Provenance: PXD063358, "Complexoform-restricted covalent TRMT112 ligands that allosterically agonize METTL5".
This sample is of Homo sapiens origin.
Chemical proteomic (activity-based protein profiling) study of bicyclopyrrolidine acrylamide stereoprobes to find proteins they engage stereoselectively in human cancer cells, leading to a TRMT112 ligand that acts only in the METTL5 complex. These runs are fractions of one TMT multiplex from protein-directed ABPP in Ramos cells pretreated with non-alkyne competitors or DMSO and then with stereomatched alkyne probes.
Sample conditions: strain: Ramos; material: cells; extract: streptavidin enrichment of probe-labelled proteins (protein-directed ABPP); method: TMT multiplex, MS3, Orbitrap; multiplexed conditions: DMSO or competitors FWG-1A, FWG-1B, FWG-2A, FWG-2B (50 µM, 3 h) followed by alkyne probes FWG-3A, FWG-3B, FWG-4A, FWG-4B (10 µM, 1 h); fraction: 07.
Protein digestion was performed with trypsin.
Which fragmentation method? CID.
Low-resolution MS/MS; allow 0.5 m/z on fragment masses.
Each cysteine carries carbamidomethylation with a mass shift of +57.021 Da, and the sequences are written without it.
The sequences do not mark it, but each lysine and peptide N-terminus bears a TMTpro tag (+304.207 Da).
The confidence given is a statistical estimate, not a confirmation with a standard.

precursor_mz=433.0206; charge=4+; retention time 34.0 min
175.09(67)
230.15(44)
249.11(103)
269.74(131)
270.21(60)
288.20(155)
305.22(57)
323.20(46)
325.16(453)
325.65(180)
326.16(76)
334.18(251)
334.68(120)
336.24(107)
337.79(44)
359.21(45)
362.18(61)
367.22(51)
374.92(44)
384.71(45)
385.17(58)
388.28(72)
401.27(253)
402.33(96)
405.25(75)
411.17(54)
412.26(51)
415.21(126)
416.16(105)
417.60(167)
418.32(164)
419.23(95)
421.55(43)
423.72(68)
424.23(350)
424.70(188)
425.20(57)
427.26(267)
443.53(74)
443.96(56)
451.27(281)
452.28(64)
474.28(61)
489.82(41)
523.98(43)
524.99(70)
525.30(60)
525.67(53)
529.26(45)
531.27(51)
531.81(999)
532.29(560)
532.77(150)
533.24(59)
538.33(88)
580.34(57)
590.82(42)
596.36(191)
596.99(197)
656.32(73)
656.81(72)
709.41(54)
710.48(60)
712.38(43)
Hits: {"IPKDEHILR": "99%"}
PTMs: only the fixed ones
Chemical formula: C66[13C]14H135N17[15N]4O20
Monoisotopic mass: 1728.0543 Da
Explained intensity: 36%
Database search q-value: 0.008
Residues whose order the peaks leave open: P2-D4
Marked peaks:
| m/z | ion |
|---|---|
| 175.09 | y1 |
| 269.74 | y4++ |
| 288.20 | y2 |
| 325.16 | y5-H2O++ |
| 334.18 | y5++ |
| 401.27 | y3 |
| 402.33 | y3 iso1 |
| 418.32 | b1 |
| 531.81 | b4++ |
| 538.33 | y4 |
| 596.36 | b5++ |